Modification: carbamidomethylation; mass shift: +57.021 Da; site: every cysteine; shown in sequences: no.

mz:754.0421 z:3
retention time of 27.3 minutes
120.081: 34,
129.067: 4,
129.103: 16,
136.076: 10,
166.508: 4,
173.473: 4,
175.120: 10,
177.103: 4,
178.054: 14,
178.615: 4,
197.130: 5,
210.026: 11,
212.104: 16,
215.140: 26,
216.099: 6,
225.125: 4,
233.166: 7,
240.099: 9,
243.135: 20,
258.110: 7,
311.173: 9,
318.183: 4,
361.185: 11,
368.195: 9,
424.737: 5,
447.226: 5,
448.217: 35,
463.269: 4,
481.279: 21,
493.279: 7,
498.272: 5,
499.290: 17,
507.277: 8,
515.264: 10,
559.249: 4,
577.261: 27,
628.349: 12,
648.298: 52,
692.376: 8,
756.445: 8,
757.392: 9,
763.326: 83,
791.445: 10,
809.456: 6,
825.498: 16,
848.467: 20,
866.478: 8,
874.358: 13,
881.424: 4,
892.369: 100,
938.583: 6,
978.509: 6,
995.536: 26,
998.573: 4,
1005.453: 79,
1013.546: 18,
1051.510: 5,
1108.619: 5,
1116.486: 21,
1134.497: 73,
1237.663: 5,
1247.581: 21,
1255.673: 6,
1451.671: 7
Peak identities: 892.369 y8, 763.326 y7, 1005.453 y9, 1134.497 y10, 648.298 y6, 448.217 y4, 120.081 F immonium, 577.261 y5, 995.536 b9-H2O, 215.140 IE-CO internal, 1247.581 y11, 1116.486 y10-H2O, 481.279 b4-H2O, 848.467 b8-H2O, 243.135 IE internal, 1013.546 b9, 499.290 b4, 212.104 PN internal, 874.358 y8-H2O, 628.349 PNVGFI internal, 361.185 y3, 175.120 y1, 515.264 PNVGF internal, 791.445 b7-H2O, 311.173 PNV internal, 240.099 b2-H2O, 368.195 b3-H2O, 507.277 b9++, 692.376 b6-H2O, 866.478 b8, 1451.671 y13, 258.110 b2, 216.099 y4-NH3++, 809.456 b7, 1255.673 b11, 1237.663 b11-H2O, 424.737 b8-H2O++, 498.272 b9-H2O++, 1108.619 b10-H2O, 447.226 GFIE internal, 318.183 GFI internal, 559.249 y5-H2O, 225.125 IE-H2O internal, 881.424 y16++
First choice: EQKLPNVGFIELEDAESGER
Est. probability: 99%
Modified residues: none; Molecular formula: C97H154N26O36; Error: +1.1 ppm; Share of listed intensity explained: 86%; Bonds covered: 14 of 19; Taxon: Kuenenia stuttgartiensis; Residues the ladder does not order: E1-Q2, K3-L4, P5-V7, G18-E19

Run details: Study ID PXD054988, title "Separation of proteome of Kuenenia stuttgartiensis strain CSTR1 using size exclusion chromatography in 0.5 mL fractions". Origin (species): Candidatus Kuenenia stuttgartensis. Sample conditions: run type: fraction series; strain: CSTR1; material: cell extract; extract: size exclusion fraction F3 (0.5 mL); fraction: F3. Protein digestion was performed with trypsin. Peptides were fragmented with HCD and the spectra were recorded on Orbitrap Fusion.